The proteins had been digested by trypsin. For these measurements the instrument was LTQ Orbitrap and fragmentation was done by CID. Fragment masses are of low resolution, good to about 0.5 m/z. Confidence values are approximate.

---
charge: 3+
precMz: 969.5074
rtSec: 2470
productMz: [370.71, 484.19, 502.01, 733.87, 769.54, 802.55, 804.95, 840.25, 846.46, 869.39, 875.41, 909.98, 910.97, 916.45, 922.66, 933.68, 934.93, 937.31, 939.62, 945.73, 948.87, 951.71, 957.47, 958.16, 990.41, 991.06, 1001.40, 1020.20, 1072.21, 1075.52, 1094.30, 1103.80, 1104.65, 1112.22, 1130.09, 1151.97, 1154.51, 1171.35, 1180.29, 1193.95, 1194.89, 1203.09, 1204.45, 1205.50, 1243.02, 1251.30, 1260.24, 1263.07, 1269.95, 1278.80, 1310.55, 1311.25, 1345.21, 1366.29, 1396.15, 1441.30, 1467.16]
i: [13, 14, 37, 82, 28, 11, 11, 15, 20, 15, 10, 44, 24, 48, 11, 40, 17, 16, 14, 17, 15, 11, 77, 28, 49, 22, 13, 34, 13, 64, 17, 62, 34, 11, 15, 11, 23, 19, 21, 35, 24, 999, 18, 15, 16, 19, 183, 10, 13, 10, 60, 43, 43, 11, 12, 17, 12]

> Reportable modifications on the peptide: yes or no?
Yes, it has oxidation on M23.

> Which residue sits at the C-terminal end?
K (lysine).

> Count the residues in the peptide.
Peptide length = 28 residues.

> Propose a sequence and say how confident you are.
ASQTNPTGGILEEAAPIHVSNIM[Oxidation]LIDAK
Reliability: 0.99

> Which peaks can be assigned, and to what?
y9 1020.20, y13++ 733.87, y17++ 933.68, y18++ 990.41, y20++ 1075.52, y21++ 1103.80, y22++ 1154.51, y23++ 1203.09, y24++ 1260.24, y25++ 1310.55, b5 502.01, b26++ 1345.21, y8-NH3 916.45, y23-H2O++ 1193.95

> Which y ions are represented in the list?
y9, y13, y17, y18, y20, y21, y22, y23, y24 and y25.

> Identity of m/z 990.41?
The peak at m/z 990.41 is assigned to y18++, which represents the last 18 residues (LEEAAPIHVSNIMLIDAK), charge 2+.

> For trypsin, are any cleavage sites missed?
Missed cleavages: none.

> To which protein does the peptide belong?
Large ribosomal subunit protein uL24 (rplX, A0A2T5IP82), residues 47 to 74.